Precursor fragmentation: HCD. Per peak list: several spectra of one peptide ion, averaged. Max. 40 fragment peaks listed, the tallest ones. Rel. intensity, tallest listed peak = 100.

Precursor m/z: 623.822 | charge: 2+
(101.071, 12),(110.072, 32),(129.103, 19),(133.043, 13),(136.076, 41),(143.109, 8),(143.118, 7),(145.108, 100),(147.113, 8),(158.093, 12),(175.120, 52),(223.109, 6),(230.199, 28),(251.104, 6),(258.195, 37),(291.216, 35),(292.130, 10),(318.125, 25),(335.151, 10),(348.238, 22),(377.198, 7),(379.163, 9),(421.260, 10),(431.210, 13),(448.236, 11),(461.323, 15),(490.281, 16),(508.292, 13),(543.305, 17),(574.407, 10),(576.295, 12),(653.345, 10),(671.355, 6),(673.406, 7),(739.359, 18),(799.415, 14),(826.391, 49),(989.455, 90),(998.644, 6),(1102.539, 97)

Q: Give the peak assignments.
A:
175.120,y1 +R
335.151,y2 +C(cam)
448.236,y3 +L
576.295,y4 +Q
739.359,y5 +Y
826.391,y6 +S
989.455,y7 +Y
258.195,b1 +(itraq4)-L
421.260,b2 +Y
508.292,b3 +S
671.355,b4 +Y
799.415,b5 +Q
158.093,y1-17
318.125,y2-17
431.210,y3-17
490.281,b3-18
653.345,b4-18
230.199,a1
223.109,int(YS-28)
251.104,int(YS)
292.130,int(YQ)
379.163,int(SYQ)
101.071,imm. Q
133.043,imm. C(cam)
136.076,imm. Y
145.108,whole tag

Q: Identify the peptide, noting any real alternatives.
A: (itraq4)-LYSYQLC(cam)R (prob. 0.99)